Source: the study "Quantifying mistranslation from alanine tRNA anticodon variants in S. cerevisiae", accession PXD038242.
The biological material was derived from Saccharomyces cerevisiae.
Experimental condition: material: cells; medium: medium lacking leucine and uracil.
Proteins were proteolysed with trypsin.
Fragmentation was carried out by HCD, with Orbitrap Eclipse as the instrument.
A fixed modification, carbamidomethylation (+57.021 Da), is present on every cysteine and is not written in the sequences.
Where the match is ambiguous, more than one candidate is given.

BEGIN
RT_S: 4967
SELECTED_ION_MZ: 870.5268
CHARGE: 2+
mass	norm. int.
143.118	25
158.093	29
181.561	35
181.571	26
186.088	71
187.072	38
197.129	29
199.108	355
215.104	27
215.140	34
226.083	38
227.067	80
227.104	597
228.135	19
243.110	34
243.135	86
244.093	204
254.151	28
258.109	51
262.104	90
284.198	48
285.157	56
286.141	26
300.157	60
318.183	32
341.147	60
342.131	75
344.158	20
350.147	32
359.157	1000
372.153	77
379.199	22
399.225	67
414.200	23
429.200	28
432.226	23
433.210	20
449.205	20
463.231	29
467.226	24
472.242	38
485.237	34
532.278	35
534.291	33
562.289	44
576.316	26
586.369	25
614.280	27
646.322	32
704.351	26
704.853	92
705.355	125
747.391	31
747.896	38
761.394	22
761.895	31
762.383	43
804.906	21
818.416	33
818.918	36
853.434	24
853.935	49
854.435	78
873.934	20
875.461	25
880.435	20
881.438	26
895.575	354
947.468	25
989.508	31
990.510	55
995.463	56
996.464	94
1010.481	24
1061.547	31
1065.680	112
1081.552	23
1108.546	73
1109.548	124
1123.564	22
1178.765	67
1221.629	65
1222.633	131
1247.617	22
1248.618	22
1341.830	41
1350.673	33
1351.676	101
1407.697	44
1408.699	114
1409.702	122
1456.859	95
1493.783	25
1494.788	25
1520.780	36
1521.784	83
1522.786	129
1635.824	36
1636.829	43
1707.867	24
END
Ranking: {"LK(+42.01)DYLK(+42.01)PLVAK(+42.01)GLR": "40%"}
Neutral mass: 1739.039 Da
Explained peaks: y8 895.575 | y9 1065.680 | y12 1456.859 | b3 399.225 | y10 1178.765 | b2 284.198 | b4 562.289 | y11 1341.830 | a4 534.291 | y1-NH3 158.093 | y5 586.369 | K(ac) immonium 143.118